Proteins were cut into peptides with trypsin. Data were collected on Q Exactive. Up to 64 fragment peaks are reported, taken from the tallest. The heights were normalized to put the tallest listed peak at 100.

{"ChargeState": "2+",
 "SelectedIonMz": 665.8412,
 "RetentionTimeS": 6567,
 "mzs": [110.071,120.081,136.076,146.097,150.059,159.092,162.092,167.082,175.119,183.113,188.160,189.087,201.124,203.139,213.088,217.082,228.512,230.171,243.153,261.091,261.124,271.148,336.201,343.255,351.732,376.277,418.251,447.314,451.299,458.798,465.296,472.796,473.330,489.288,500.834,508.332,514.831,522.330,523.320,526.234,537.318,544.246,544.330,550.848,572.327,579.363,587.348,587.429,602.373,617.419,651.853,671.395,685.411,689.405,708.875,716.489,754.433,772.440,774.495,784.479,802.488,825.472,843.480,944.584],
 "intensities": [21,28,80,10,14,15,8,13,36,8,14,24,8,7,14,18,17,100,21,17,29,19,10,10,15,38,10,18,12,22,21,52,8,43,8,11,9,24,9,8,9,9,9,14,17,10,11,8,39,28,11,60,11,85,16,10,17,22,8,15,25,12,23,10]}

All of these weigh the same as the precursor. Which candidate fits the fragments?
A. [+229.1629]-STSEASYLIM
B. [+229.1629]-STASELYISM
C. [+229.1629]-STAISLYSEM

Choice C, [+229.1629]-STAISLYSEM.

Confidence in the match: 99%
Identified fragments: 150.06 = y1, 418.25 = b2, 489.29 = b3, 602.37 = b4, 689.41 = b5, 802.49 = b6, 261.09 = y2-H2O, 671.40 = b5-H2O, 784.48 = b6-H2O, 774.50 = a6, 136.08 = imm(Y), 230.17 = tag ion